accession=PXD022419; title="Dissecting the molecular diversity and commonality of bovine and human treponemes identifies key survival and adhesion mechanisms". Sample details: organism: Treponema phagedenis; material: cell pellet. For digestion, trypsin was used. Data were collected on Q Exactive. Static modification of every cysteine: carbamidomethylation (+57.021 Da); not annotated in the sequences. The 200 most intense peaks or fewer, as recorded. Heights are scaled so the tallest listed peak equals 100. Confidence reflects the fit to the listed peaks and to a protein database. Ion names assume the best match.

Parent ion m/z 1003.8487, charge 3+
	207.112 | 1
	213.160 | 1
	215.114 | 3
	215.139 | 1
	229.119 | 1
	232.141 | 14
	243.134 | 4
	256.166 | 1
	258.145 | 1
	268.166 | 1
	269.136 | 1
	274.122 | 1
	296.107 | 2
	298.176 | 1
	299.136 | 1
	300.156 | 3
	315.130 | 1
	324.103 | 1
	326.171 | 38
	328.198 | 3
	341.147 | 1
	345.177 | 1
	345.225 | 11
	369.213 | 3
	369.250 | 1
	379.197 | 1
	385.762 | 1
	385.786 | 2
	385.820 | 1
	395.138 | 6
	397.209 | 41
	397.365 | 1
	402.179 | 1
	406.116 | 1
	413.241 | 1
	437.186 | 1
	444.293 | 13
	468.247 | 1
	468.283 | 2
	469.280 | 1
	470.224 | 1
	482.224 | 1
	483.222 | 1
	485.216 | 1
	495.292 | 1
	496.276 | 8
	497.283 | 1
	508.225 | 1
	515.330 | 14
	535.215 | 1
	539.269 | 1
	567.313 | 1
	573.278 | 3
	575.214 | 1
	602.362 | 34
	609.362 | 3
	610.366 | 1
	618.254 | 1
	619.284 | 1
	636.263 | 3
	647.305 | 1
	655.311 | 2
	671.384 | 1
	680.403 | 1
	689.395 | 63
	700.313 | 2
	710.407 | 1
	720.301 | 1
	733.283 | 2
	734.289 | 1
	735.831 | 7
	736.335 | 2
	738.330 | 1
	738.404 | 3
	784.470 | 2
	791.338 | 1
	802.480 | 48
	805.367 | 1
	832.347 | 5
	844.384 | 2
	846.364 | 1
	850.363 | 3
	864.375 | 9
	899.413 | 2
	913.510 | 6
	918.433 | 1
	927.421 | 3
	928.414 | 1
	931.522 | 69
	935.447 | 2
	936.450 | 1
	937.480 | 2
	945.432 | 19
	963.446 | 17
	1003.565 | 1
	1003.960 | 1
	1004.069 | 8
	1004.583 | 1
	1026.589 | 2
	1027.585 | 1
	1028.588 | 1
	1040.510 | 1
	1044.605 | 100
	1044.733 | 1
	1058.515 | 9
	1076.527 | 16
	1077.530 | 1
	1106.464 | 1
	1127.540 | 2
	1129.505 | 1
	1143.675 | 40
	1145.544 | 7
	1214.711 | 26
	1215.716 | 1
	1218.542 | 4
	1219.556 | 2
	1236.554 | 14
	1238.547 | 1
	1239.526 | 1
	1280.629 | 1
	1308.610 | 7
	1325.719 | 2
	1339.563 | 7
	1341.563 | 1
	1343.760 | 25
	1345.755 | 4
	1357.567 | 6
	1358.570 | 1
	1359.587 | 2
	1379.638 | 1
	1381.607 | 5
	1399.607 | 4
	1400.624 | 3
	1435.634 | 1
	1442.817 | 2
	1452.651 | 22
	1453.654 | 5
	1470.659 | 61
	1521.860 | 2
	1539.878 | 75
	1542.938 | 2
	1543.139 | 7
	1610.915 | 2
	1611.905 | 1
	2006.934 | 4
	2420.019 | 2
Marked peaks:
y10	1044.605
y15	1539.878
y9	931.522
y7	689.395
b14	1470.659
y8	802.480
internal APVE	397.209
y11	1143.675
internal PVE	326.171
y6	602.362
y12	1214.711
y13	1343.760
b14-H2O	1452.651
b10-H2O	945.432
b10	963.446
b11	1076.527
b12	1236.554
y2	232.141
y5	515.330
y4	444.293
y3	345.225
b9	864.375
b11-H2O	1058.515
internal PVEAV	496.276
internal CYA	395.138
y9-H2O	913.510
b14-H2O 13C	1453.654
b13-H2O	1381.607
internal IE	243.134
b12-H2O	1218.542
internal PVEAVI	609.362
y3-NH3	328.198
y2-NH3	215.114
internal VEA	300.156
a10	935.447
y10-H2O	1026.589
internal CY-CO	296.107
y14	1442.817
y16	1610.915
y8-H2O	784.470
y15-H2O	1521.860
b2	215.139
y16 13C	1611.905
b9-H2O	846.364
y10-H2O 13C	1027.585
y7-H2O	671.384
internal PVEAV 13C	497.283
internal LCYA	508.225
internal SAV	258.145
internal LCY	437.186
internal VL	213.160
internal APV	268.166
a10 13C	936.450
b11 13C	1077.530
internal CY	324.103
internal SSAV	345.177
internal EAVI	413.241
internal LC	274.122
internal VE	229.119
y10-H2O 13C2	1028.588
y12 13C	1215.716
internal PVEAVI 13C	610.366
Top hit: ITGGTGFDDVLCYAPVEAVIELSSAVLGR
Reliability: almost certain
Calculated mass: 3008.5165 Da; Precursor mass error: +2.6 ppm; Share of listed intensity explained: 84%; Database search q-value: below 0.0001; Protein match: Putative dehydrogenase (yggP, A0A0B7GXW2); Protein positions: 253-281; Measured neutral mass: 3008.524 Da; Stretches of unproven order: I1-T2, G3-D9, G28-R29